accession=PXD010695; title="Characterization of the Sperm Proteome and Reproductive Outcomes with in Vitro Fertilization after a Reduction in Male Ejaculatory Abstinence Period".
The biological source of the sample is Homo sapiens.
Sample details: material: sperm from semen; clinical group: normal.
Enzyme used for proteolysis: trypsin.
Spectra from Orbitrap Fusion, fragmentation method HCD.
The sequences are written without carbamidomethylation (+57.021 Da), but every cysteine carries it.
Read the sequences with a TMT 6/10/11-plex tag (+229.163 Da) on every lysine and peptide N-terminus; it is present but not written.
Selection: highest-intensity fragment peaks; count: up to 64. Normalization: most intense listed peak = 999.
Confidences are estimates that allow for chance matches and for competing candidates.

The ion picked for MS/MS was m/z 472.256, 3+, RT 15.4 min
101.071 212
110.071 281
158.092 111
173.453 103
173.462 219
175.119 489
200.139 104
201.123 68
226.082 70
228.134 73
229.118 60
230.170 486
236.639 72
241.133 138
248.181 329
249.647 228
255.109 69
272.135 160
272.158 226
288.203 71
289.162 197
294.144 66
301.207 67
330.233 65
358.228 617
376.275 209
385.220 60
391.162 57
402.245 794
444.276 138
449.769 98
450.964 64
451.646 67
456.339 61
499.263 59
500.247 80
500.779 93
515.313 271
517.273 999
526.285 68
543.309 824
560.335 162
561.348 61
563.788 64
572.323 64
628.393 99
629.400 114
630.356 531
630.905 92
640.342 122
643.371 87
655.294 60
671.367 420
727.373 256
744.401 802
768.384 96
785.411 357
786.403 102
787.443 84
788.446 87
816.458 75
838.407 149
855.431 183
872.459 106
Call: QNAQNLDLNR 90%
PTMs: only the fixed ones
Formula: C55[13C]4H100N19[15N]O20
Precursor neutral mass: 1413.746 Da
Residues the ladder does not order: N2-A3
Marked peaks:
- 175.119: y1
- 289.162: y2
- 402.245: y3
- 517.273: y4
- 630.356: y5
- 744.401: y6
- 872.459: y7
- 358.228: b1
- 543.309: b3
- 671.367: b4
- 785.411: b5
- 158.092: y1-NH3
- 272.135: y2-NH3
- 385.220: y3-NH3
- 499.263: y4-H2O
- 500.247: y4-NH3
- 727.373: y6-NH3
- 855.431: y7-NH3
- 526.285: b3-NH3
- 768.384: b5-NH3
- 330.233: a1
- 444.276: a2
- 515.313: a3
- 643.371: a4
- 200.139: internal NL-CO
- 201.123: internal LD-CO
- 228.134: internal NL
- 229.118: internal LD
- 101.071: Q immonium
- 230.170: intact tag